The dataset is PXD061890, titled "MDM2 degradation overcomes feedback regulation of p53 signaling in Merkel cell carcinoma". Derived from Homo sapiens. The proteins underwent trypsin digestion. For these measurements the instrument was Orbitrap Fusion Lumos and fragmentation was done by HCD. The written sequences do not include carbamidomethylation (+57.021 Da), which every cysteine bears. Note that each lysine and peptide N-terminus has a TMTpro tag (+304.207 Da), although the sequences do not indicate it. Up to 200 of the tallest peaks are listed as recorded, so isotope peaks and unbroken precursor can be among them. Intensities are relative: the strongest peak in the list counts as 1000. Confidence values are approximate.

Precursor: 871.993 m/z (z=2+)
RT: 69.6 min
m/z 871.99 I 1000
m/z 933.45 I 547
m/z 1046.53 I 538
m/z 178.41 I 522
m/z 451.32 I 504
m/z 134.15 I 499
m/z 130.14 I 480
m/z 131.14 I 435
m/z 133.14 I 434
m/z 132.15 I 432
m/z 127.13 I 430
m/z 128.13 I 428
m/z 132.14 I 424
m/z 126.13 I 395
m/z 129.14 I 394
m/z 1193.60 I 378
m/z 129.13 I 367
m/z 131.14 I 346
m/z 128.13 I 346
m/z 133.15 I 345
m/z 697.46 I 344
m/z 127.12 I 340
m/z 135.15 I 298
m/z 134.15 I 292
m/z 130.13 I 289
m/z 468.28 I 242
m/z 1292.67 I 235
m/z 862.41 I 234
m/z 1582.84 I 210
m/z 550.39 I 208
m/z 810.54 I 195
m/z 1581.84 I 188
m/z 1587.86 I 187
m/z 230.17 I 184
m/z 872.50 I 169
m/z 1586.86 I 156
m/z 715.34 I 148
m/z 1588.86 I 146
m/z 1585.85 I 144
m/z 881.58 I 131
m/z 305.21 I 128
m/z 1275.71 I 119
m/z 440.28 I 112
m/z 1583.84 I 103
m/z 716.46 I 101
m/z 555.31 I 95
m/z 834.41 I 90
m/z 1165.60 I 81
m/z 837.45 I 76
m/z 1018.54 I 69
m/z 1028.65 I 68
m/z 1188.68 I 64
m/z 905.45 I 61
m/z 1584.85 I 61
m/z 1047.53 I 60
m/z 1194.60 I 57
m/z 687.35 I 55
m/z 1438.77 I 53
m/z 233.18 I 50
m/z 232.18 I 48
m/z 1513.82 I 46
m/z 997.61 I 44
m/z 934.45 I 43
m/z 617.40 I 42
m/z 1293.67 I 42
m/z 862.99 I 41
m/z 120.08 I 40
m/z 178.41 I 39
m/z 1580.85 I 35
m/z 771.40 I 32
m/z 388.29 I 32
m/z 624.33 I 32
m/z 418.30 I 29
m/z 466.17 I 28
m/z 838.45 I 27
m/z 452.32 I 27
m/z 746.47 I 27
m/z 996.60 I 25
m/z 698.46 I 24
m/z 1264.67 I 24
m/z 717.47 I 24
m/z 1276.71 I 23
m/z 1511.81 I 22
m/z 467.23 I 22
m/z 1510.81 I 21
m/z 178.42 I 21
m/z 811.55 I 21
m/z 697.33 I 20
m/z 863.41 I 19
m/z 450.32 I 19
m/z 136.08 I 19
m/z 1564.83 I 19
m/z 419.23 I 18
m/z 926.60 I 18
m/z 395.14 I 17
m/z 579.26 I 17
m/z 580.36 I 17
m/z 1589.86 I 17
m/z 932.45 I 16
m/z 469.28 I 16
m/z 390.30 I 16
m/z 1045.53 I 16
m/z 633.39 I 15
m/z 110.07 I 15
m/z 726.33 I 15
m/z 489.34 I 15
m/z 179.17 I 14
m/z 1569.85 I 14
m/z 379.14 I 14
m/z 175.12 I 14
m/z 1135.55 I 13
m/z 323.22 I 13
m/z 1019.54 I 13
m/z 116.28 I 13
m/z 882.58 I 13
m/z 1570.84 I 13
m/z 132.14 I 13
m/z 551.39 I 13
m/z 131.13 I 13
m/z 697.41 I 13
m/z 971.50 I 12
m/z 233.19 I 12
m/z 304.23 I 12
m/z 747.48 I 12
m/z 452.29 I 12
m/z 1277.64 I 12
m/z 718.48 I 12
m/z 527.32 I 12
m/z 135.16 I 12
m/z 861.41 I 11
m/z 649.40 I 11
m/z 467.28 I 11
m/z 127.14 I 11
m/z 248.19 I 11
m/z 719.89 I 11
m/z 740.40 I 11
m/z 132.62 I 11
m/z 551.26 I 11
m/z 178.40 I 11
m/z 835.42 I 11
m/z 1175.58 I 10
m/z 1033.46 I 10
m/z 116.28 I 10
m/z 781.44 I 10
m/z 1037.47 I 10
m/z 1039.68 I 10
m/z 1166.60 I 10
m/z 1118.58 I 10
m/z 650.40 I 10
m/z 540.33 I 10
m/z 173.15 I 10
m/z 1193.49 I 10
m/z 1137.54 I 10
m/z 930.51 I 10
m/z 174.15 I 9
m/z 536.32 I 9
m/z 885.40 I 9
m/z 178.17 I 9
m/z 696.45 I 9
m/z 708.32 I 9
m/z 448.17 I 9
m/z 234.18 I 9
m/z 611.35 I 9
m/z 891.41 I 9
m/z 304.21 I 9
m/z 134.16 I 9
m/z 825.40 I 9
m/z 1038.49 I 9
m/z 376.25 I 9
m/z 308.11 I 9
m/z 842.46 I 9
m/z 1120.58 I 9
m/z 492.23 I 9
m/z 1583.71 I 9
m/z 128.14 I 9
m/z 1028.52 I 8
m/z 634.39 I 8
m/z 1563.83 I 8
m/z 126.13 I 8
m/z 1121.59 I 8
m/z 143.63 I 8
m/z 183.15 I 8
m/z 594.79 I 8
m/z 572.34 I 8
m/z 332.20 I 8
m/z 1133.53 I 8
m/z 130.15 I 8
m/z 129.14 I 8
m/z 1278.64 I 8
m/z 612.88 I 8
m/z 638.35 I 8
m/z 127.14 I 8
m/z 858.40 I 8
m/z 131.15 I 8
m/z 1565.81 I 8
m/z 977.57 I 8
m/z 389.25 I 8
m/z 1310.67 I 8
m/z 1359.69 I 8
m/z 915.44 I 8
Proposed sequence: YSCFALFVK
Match probability: 99%
Modified residues: only the fixed ones | Elemental formula: C71[13C]14H129N13[15N]4O19S | Matched intensity: 79% | Protein: DNA-dependent protein kinase catalytic subunit (PRKDC, P78527) | Organism: Homo sapiens | Order not shown by the fragments: none
Ions assigned: p²⁺ at 871.99; b_5 at 933.45; b_6 at 1046.53; y_1 at 451.32; reporter at 134.15; reporter at 130.14; reporter at 131.14; reporter at 133.14; reporter at 132.15; reporter at 127.13; reporter at 128.13; reporter at 132.14; reporter at 126.13; reporter at 129.14; b_7 at 1193.60; reporter at 129.13; reporter at 131.14; reporter at 128.13; reporter at 133.15; y_3 at 697.46; reporter at 127.12; reporter at 135.15; reporter at 134.15; reporter at 130.13; b_1 at 468.28; b_8 at 1292.67; b_4 at 862.41; y_2 at 550.39; y_4 at 810.54; p²⁺ M+1 at 872.50; b_3 at 715.34; y_5 at 881.58; whole tag at 305.21; y_8 at 1275.71; a_1 at 440.28; b_2 at 555.31; a_4 at 834.41; a_7 at 1165.60; a_6 at 1018.54; y_6 at 1028.65; y_7 at 1188.68; a_5 at 905.45; b_6 M+1 at 1047.53; b_7 M+1 at 1194.60; a_3 at 687.35; b_5 M+1 at 934.45; b_8 M+1 at 1293.67; p-H2O²⁺ at 862.99; Imm-F at 120.08; int(SCFA) at 466.17; y_1 M+1 at 452.32; y_3 M+1 at 698.46; a_8 at 1264.67; y_8 M+1 at 1276.71; y_4 M+1 at 811.55; b_3-H2O at 697.33; b_4 M+1 at 863.41; Imm-Y at 136.08; int(SCF) at 395.14; b_1 M+1 at 469.28; int(CFA) at 379.14; a_6 M+1 at 1019.54; y_5 M+1 at 882.58; reporter at 132.14; y_2 M+1 at 551.39; reporter at 131.13; a_2 at 527.32; reporter at 135.16; reporter at 127.14; a_4 M+1 at 835.42; b_7-H2O at 1175.58; a_7 M+1 at 1166.60; reporter at 134.16; int(CF) at 308.11; int(CFAL) at 492.23; reporter at 128.14; b_6-H2O at 1028.52; reporter at 126.13; int(FAL) at 332.20; reporter at 130.15; reporter at 129.14; reporter at 127.14; reporter at 131.15; b_5-H2O at 915.44